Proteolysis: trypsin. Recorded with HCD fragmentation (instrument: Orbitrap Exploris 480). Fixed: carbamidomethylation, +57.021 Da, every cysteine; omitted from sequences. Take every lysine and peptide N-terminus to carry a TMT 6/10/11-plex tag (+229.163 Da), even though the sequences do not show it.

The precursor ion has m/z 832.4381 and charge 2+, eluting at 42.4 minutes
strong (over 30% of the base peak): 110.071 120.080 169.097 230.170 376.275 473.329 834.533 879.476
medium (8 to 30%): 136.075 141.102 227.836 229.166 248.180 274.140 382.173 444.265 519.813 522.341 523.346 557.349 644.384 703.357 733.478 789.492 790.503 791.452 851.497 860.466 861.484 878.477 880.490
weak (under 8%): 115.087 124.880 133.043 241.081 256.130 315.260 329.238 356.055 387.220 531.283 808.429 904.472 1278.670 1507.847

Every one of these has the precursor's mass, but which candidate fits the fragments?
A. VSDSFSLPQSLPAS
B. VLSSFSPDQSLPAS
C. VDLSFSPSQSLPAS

Candidate C, VDLSFSPSQSLPAS. How many b and y ions match? 3 for A, 3 for B and 8 for C.

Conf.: 0.99
Peak labels: 120.080 is immonium F | 230.170 is cleaved tag | 256.130 is y3-H2O | 274.140 is y3 | 329.238 is b1 | 387.220 is y4 | 444.265 is b2 | 557.349 is b3 | 644.384 is b4 | 791.452 is b5 | 860.466 is b6-H2O | 878.477 is b6